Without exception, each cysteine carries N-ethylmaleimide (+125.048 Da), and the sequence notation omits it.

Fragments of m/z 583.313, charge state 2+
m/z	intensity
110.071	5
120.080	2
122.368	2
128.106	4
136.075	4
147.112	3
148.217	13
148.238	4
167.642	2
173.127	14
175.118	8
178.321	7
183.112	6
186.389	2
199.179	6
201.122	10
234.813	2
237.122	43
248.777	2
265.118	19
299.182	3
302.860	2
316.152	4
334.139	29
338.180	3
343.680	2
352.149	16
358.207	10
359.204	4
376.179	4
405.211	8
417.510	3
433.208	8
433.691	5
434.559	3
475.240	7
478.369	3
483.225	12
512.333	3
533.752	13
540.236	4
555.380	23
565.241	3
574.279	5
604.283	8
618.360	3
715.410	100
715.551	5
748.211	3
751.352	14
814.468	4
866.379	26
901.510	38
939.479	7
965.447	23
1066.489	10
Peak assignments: y(1) +R (175.118), y(6) (618.360), y(7) +P (715.410), y(7)²⁺ (358.207), y(8) +V (814.468), y(9) +S (901.510), b(2) +TY (265.118), b(3) +S (352.149), b(3)-H2O (334.139), b(4)-H2O (433.208), a(2) (237.122), imm. Y (136.075)
Top hit: TYSVPTGAITR - 0.99
Modifications: none
Chemical formula: C51H84N14O17
Monoisotopic mass: 1164.6139 Da
Bond coverage: 5 of 10
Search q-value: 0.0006
Peptide ends: one end was not made by the enzyme

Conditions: Species listed for the study: Yarrowia lipolytica and Rhodotorula toruloides. The enzyme used for digestion was trypsin. How were the ions fragmented? By HCD.